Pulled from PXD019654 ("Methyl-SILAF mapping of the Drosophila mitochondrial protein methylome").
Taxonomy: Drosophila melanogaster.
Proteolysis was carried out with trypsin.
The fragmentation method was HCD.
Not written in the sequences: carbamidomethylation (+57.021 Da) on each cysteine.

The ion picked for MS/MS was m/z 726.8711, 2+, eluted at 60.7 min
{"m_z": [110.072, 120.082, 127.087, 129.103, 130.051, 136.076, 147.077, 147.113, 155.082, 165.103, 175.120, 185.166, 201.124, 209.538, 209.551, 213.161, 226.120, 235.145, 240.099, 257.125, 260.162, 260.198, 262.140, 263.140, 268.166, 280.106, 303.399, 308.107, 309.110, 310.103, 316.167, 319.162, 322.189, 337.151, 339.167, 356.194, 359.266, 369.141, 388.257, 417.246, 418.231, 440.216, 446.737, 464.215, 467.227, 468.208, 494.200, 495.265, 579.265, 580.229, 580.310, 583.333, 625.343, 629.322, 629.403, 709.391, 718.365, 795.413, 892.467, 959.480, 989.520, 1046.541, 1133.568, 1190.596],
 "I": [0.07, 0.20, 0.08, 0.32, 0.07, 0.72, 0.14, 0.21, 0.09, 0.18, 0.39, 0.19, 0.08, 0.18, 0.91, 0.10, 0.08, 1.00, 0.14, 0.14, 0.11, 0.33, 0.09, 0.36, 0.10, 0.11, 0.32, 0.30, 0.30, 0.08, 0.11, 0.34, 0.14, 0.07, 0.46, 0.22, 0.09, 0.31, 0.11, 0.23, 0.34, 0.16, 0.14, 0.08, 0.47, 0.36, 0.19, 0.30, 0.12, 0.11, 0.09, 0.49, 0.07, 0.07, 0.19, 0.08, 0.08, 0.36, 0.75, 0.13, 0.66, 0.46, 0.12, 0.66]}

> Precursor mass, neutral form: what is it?
The calculation (m/z − 1.00728) × 2 returns 1451.728 Da.

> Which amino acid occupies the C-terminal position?
Arginine (R)

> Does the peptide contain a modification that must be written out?
No reportable modification.

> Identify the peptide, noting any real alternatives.
YVGSGPPPDTGLHR
Chance of being right: 99%

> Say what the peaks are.
imm. H = 110.072, int(GP-28) = 127.087, imm. Y = 136.076, int(GP) = 155.082, y1 = 175.120, a2 = 235.145, b2 = 263.140, int(SGPP) = 339.167, y8^2 = 446.737, b5 = 464.215, int(PPDTG) = 468.208, y9^2 = 495.265, y5 = 583.333, y7 = 795.413, y8 = 892.467, y9 = 989.520, y10 = 1046.541, y11 = 1133.568, y12 = 1190.596